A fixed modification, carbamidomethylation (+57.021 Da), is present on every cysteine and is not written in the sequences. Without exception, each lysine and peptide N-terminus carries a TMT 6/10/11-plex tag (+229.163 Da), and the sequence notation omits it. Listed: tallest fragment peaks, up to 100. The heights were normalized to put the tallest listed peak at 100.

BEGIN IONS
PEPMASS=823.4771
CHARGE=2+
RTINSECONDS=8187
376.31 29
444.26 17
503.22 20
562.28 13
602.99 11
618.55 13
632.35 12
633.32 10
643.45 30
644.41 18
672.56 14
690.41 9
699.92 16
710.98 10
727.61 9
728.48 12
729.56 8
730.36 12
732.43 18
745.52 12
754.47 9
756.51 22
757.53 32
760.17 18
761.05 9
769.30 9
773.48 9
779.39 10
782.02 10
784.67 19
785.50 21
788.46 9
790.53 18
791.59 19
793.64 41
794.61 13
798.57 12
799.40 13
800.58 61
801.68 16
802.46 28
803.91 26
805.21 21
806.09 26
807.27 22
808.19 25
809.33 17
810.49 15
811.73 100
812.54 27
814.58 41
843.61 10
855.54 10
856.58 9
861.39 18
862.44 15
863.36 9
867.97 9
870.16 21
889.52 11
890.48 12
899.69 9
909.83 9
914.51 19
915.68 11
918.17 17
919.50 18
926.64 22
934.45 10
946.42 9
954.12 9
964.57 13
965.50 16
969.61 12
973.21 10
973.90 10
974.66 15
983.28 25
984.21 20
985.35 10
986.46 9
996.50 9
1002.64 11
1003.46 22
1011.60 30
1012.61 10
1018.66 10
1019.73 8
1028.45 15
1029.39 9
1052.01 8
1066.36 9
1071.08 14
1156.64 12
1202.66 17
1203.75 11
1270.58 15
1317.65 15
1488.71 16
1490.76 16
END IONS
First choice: VDS(+27.99)LLENLEK [very weak]
Measured neutral mass: 1644.940 Da
Ions assigned:
814.58  prec-H2O^2
757.53  a5
1011.60  b7-NH3
376.31  y1
785.50  b5
914.51  b6
861.39  y5
732.43  y4
1202.66  y8
444.26  b2
1028.45  b7
1317.65  y9
974.66  y6
1270.58  b9
672.56  b4
618.55  y3
1203.75  y8 13C
915.68  b6 13C
1012.61  b7-NH3 13C
1029.39  b7 13C

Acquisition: The sample analysed here came from Homo sapiens. Recorded for this sample: strain: OCI-AML3; material: cells. The enzyme used for digestion was trypsin. For these spectra the fragmentation method was CID. Low-resolution MS/MS; allow 0.5 m/z on fragment masses.